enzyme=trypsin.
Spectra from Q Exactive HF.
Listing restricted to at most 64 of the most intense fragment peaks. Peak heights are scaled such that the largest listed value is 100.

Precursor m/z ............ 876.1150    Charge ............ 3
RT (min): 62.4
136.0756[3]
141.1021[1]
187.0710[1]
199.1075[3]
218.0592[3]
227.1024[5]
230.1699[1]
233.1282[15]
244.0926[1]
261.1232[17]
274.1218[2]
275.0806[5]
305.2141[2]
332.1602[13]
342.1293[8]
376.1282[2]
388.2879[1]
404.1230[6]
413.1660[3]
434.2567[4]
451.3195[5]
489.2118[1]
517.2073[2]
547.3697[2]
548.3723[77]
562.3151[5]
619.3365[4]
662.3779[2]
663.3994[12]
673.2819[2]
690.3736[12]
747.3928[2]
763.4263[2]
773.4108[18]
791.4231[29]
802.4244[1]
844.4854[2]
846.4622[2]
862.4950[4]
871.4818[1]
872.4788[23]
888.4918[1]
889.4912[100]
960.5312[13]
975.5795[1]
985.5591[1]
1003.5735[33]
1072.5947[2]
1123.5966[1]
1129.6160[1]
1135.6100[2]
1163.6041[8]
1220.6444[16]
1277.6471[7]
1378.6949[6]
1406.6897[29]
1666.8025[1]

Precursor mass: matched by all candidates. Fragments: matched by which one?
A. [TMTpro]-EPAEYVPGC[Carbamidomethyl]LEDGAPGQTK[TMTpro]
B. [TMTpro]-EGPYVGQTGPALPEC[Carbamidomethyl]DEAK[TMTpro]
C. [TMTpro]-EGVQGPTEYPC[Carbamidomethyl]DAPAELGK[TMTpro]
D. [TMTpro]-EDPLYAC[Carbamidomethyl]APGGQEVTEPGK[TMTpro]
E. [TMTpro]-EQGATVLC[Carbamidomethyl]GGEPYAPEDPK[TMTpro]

E, i.e. [TMTpro]-EQGATVLC[Carbamidomethyl]GGEPYAPEDPK[TMTpro]. Totals of matched b and y ions: 2 for A, 2 for B, 3 for C, 2 for D and 16 for E.

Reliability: almost certain
Marked peaks: 889.4912 [y5], 548.3723 [y2], 1003.5735 [b7], 791.4231 [b5], 1406.6897 [b11], 872.4788 [b6-18], 773.4108 [b5-18], 261.1232 [int. PY], 233.1282 [int. PY-28], 960.5312 [y6], 332.1602 [int. PYA], 690.3736 [b4], 663.3994 [y3], 342.1293 [int. PED], 1163.6041 [b8], 1277.6471 [b10], 1378.6949 [a11], 404.1230 [int. C[Carbamidomethyl]GGE], 451.3195 [y1], 275.0806 [int. C[Carbamidomethyl]GG], 562.3151 [b2], 227.1024 [int. EP], 434.2567 [b1], 619.3365 [b3], 218.0592 [int. C[Carbamidomethyl]G], 136.0756 [Y immonium], 199.1075 [int. EP-28], 413.1660 [int. APED], 1135.6100 [a8], 673.2819 [int. PYAPED], 274.1218 [int. LC[Carbamidomethyl]], 305.2141 [cleaved tag], 763.4263 [a5], 662.3779 [a4], 975.5795 [a7], 1666.8025 [b13], 1123.5966 [y7], 985.5591 [b7-18], 244.0926 [int. GGE], 871.4818 [y5-18], 187.0710 [int. GE]